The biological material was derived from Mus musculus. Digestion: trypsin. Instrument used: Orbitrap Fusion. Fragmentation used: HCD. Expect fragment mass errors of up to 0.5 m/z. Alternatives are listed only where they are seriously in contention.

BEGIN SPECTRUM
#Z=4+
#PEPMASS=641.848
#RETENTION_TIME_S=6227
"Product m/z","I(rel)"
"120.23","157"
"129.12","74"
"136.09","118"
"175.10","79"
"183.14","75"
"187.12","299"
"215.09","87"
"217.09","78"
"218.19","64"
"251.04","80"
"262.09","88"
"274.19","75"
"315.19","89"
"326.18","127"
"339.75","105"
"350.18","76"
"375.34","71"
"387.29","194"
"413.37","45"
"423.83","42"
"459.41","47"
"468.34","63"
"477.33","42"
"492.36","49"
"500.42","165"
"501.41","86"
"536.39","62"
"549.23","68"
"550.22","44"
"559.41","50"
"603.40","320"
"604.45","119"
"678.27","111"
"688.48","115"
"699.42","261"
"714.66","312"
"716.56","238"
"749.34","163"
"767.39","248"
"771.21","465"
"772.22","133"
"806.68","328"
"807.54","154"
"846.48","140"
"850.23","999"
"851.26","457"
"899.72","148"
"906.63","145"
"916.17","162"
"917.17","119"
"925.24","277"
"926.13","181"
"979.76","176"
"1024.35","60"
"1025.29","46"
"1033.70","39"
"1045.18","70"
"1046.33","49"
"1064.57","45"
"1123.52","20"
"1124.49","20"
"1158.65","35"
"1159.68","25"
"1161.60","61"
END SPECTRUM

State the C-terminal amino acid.
Arginine, R.

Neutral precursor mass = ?
That works out to 2563.363 Da: (m/z − 1.00728) × 4.

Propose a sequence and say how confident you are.
EATHQEAVSALLRPCLELCLLVR
Reliability: high
Other contenders: -

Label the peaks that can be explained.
{"175.10": "y1", "183.14": "b2-18", "387.29": "y3", "500.42": "y4", "549.23": "b5-18", "603.40": "y5", "604.45": "y5 iso1", "678.27": "b6-18", "699.42": "y6-17", "714.66": "y12^2", "716.56": "y6", "749.34": "b7-18", "767.39": "b7", "771.21": "y13^2", "806.68": "y14^2", "850.23": "y15^2", "899.72": "y16^2", "916.17": "b17-18^2", "925.24": "b17^2", "1158.65": "y10", "1159.68": "y10 iso1"}